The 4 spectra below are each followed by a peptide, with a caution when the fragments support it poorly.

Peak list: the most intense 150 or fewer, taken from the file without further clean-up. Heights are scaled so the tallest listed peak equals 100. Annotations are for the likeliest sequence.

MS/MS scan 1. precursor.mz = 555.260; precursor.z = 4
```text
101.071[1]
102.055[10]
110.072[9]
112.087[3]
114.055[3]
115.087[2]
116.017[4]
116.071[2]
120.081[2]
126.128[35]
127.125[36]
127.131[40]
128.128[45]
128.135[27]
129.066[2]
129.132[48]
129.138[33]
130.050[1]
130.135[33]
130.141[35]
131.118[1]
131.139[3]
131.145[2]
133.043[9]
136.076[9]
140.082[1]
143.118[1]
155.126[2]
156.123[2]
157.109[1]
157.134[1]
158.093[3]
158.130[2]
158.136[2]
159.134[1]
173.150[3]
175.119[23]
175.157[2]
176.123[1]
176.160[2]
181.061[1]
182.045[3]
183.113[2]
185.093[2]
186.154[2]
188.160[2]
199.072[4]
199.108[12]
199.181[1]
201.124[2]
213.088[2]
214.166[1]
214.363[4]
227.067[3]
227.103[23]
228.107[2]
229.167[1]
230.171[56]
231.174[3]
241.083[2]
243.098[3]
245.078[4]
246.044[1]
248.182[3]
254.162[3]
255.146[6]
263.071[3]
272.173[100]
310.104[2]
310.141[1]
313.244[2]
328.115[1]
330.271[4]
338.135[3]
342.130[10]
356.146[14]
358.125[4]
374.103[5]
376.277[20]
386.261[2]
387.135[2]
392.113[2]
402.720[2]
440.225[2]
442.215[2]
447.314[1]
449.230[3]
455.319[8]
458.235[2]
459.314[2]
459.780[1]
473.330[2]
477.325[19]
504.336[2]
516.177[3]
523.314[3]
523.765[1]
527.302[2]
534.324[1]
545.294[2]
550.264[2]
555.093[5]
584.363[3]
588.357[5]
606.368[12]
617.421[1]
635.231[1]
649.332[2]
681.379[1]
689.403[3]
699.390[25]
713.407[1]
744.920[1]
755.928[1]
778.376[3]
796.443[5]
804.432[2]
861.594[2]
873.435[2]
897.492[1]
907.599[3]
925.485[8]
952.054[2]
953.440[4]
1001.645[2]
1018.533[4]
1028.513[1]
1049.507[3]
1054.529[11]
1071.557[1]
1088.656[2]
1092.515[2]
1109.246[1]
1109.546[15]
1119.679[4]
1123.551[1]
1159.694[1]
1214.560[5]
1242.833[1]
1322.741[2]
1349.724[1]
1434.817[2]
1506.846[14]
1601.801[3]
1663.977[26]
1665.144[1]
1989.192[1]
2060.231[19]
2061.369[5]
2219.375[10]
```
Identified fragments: y1 +R (175.119), y2 +P (272.173), y4 +YD (550.264), y5 +V (649.332), y6 +E (778.376), b2 +K(tmt)P (455.319), b3 +E (584.363), b4 +D (699.390), b5 +P (796.443), b6 +E (925.485), b7 +E (1054.529), b8 +C(cam) (1214.560), y1-H2O (157.109), y1-NH3 (158.093), y2-H2O (254.162), y2-NH3 (255.146), b4-H2O (681.379), a1 (330.271), a6 (897.492), internal PEE-H2O (338.135), internal PED (342.130), internal PEE (356.146), internal EC(cam)P (387.135), internal PEEC(cam) (516.177), imm. E (102.055), imm. R-NH3 (112.087), imm. C(cam) (133.043), imm. Y (136.076), intact tag (230.171), reporter ion (126.128), reporter ion (127.125), reporter ion (127.131), reporter ion (128.128), reporter ion (128.135), reporter ion (129.132), reporter ion (129.138), reporter ion (130.135), reporter ion (130.141), reporter ion (131.139), reporter ion (131.145), y1 13C (176.123), intact tag 13C (231.174)
Top hit: K(tmt)PEDPEEC(cam)PEEVYDPR
Probability: 0.98
Other possibilities: n/a
Calculated mass: 2217.0099 Da | Backbone bonds with an ion: 12 of 15

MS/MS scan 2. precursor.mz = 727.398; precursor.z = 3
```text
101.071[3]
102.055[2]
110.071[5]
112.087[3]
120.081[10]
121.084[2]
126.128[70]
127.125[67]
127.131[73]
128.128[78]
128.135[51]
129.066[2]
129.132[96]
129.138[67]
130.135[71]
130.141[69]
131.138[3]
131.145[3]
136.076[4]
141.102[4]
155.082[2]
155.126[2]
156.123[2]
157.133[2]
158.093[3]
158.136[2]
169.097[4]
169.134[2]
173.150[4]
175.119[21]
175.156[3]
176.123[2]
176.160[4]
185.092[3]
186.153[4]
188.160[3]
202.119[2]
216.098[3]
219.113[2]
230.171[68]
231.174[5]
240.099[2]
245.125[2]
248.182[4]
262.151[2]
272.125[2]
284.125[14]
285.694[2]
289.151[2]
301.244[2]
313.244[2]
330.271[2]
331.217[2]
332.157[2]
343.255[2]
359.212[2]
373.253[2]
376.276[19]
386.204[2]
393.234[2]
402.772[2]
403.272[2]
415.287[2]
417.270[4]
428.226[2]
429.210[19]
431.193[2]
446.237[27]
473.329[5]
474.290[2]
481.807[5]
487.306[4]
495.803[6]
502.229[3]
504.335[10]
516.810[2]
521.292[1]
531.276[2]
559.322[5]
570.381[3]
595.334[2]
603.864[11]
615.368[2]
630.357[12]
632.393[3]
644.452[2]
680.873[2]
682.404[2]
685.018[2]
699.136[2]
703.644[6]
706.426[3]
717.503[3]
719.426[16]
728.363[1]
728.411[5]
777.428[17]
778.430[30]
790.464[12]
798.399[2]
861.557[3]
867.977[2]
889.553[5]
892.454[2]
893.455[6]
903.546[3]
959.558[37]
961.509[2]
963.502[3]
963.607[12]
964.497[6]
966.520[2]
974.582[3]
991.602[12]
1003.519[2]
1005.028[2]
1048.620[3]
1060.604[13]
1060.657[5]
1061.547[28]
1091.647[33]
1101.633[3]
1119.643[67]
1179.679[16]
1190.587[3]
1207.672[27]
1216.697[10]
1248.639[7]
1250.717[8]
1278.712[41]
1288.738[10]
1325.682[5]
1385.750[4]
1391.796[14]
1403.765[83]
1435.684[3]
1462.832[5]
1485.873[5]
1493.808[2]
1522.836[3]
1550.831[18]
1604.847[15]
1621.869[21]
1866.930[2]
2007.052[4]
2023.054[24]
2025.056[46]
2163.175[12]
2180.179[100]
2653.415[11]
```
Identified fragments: y1 +R (175.119), y2 +S (262.151), y4 +PS (446.237), y5 +L (559.322), y6 +A (630.357), y7 +F (777.428), y8 +D (892.454), b2 +(tmt)-GK(tmt) (644.452), b3++ +T (373.253), b5 +SG (889.553), b6++ +T (495.803), b7 +E (1119.643), b8 +P (1216.697), y1-NH3 (158.093), y2-NH3 (245.125), y3-NH3 (332.157), y4-H2O (428.226), y4-NH3 (429.210), b7-H2O (1101.633), a3 (717.503), a5 (861.557), a7 (1091.647), imm. E (102.055), imm. R-NH3 (112.087), imm. F (120.081), intact tag (230.171), reporter ion (126.128), reporter ion (127.125), reporter ion (127.131), reporter ion (128.128), reporter ion (128.135), reporter ion (129.132), reporter ion (129.138), reporter ion (130.135), reporter ion (130.141), reporter ion (131.138), reporter ion (131.145), imm. F 13C (121.084), y1 13C (176.123), intact tag 13C (231.174), y7 13C (778.430), y8 13C (893.455)
Top hit: (tmt)-GK(tmt)TSGTEPADFALPSSR via the M+1 peak
Probability: 0.99
Other possibilities: n/a
Calculated mass: 2178.1686 Da | Backbone bonds with an ion: 13 of 16

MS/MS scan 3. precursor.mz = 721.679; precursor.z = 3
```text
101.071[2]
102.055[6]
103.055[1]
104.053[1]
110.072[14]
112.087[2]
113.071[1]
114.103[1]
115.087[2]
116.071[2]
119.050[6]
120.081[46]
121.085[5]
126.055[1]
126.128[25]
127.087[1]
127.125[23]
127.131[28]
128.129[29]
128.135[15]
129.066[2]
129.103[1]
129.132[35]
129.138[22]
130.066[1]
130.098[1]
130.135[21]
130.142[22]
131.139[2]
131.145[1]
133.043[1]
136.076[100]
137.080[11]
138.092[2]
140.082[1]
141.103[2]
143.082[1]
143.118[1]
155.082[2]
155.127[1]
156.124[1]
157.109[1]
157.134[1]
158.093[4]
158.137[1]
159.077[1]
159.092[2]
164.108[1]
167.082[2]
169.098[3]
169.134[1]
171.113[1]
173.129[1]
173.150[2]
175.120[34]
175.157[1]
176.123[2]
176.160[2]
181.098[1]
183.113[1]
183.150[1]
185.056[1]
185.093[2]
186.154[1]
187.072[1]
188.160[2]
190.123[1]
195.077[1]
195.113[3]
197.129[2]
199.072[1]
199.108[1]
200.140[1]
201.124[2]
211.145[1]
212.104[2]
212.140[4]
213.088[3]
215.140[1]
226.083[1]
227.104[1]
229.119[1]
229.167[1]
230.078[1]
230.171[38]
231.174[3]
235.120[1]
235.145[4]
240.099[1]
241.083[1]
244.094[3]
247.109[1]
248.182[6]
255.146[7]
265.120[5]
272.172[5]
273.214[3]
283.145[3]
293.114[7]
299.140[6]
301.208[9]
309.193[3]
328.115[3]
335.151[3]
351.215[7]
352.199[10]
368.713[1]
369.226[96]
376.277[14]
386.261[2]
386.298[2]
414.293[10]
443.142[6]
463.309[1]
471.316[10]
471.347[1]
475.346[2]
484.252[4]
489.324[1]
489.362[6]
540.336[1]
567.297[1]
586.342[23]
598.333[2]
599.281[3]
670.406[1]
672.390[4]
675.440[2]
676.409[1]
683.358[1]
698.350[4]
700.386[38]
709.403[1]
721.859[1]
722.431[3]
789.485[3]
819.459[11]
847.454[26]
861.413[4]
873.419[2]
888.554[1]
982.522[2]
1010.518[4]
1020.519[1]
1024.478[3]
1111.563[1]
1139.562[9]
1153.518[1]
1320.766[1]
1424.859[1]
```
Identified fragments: y1 +R (175.120), y2 +P (272.172), y3 +P (369.226), y4 +D (484.252), y5 +D (599.281), y6 +V (698.350), y7 +Y (861.413), y8 +Y (1024.478), y9 +E (1153.518), b1 +(tmt)-A (301.208), b2 +L (414.293), b3 +G (471.316), b4 +N(deam) (586.342), b5 +N (700.386), b6 +F (847.454), b7 +Y (1010.518), b8 +E (1139.562), y1-H2O (157.109), y1-NH3 (158.093), y2-NH3 (255.146), y3-H2O (351.215), y3-NH3 (352.199), b5-NH3 (683.358), a1 (273.214), a2 (386.298), a5 (672.390), a6 (819.459), a7 (982.522), a8 (1111.563), internal LG-CO (143.118), internal LG (171.113), internal DP-CO (185.093), internal PP (195.113), internal DP (213.088), internal N(deam)N (230.078), internal YE-CO (265.120), internal YE (293.114), internal DDP (328.115), imm. E (102.055), imm. R-NH3 (112.087), imm. F (120.081), imm. Y (136.076), intact tag (230.171), reporter ion (126.128), reporter ion (127.125), reporter ion (127.131), reporter ion (128.129), reporter ion (128.135), reporter ion (129.132), reporter ion (129.138), reporter ion (130.135), reporter ion (130.142), reporter ion (131.139), reporter ion (131.145), imm. F 13C (121.085), imm. Y 13C (137.080), y1 13C (176.123), intact tag 13C (231.174)
Top hit: (tmt)-ALGN(deam)NFYEYYVDDPPR
Probability: 0.98
Other possibilities: n/a
Calculated mass: 2162.0159 Da | Backbone bonds with an ion: 15 of 15

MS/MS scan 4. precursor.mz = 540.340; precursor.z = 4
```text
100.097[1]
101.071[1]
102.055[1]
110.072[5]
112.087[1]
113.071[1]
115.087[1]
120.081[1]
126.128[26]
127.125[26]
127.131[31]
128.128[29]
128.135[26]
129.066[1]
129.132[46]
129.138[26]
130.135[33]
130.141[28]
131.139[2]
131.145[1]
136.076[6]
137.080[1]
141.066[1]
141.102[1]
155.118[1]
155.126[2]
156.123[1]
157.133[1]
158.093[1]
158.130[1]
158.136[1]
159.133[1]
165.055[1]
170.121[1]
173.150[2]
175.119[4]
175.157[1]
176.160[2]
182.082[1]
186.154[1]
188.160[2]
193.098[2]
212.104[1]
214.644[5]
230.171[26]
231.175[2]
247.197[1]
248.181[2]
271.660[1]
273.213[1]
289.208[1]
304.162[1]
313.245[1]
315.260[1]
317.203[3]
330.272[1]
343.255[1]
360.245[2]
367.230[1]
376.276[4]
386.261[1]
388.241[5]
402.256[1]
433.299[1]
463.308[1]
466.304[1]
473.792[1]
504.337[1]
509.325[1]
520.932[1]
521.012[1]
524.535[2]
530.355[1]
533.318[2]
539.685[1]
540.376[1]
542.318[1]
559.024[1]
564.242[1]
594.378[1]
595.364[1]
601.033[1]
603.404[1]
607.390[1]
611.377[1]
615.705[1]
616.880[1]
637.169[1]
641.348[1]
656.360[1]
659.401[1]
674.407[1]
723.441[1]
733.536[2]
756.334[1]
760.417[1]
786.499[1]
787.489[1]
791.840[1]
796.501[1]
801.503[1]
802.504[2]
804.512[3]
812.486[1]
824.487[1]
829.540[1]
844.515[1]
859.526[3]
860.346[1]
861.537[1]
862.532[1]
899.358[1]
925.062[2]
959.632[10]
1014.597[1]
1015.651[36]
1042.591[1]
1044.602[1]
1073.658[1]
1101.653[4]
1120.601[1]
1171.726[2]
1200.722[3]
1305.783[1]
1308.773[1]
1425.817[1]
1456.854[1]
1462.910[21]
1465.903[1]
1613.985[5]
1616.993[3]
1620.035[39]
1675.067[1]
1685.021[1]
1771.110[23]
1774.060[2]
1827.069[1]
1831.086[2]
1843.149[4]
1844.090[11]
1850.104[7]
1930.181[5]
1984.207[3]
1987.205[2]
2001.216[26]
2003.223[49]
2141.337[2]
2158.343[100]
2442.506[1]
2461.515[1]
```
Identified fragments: y1 +K(tmt) (376.276), y2 +K(tmt) (733.536), y4 +PQ(deam) (959.632), y11 (1771.110), b1 +(tmt)-S (317.203), b2 +A (388.241), b4 +PG (542.318), b6 +GG (656.360), b11 (1425.817), a1 (289.208), a2 (360.245), p (2158.343), intact tag (230.171), reporter ion (126.128), reporter ion (127.125), reporter ion (127.131), reporter ion (128.128), reporter ion (128.135), reporter ion (129.132), reporter ion (129.138), reporter ion (130.135), reporter ion (130.141), reporter ion (131.139), reporter ion (131.145), intact tag 13C (231.175)
Top hit: (tmt)-SAPGGGSK(tmt)VPQ(deam)K(tmt)K(tmt)
Probability: 0.55
Other possibilities: n/a

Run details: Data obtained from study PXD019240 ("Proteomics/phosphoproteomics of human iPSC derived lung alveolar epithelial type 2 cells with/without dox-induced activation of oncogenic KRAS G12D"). The sample analysed here came from Homo sapiens. Tryptic digestion, TMT 10-plex labelling of eight samples, pooling, basic reversed-phase HPLC into 12 fractions; each fraction analysed directly for proteome and after phosphopeptide enrichment; HCD on Q Exactive HF-X; MaxQuant/Andromeda peak lists. The peptides result from digestion with trypsin. Acquired on Q Exactive HF-X. Peaks come from MaxQuant's processed lists, in which most multiply charged fragments are given as 1+.